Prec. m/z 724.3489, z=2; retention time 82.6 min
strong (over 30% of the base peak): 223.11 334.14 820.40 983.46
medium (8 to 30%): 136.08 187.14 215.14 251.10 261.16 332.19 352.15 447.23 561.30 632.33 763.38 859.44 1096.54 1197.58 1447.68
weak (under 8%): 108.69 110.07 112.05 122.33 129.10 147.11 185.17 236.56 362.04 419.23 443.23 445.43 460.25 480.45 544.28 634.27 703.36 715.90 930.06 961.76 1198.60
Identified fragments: 129.10 = y1-H2O | 136.08 = immonium Y | 147.11 = y1 | 187.14 = internal-TI-CO | 215.14 = internal-TI | 223.11 = a2 | 251.10 = b2 | 261.16 = y2 | 332.19 = y3 | 334.14 = b3-H2O | 352.15 = b3 | 443.23 = y4-NH3 | 447.23 = b4-H2O | 460.25 = y4 | 544.28 = y5-NH3 | 561.30 = y5 | 632.33 = y6 | 763.38 = y7 | 820.40 = y8 | 983.46 = y9 | 1096.54 = y10 | 1197.58 = y11 | 1447.68 = precursor
Putative peptide: SYTIYGMATQANK [0.99]
Modified residues: none
Monoisotopic mass: 1446.6813 Da
Error: +1.3 ppm
Source protein: AAA domain-containing protein (STM14_1428, A0A0F6B088)
Organism: Salmonella typhimurium
Neutral mass: 1446.683 Da
Order taken from the database: S1-Y2

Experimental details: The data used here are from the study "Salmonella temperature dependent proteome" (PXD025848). The biological source of the sample is Salmonella enterica subsp. enterica serovar Typhimurium str. 14028S. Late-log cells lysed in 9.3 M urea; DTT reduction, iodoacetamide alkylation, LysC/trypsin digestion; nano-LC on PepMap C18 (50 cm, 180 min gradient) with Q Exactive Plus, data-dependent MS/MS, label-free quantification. Sample conditions: strain: 14028s (NCTC 12023); genotype: wild type; material: whole cell lysate; treatment: growth temperature 20 °C; medium: LB medium. Proteins were subjected to digestion with trypsin.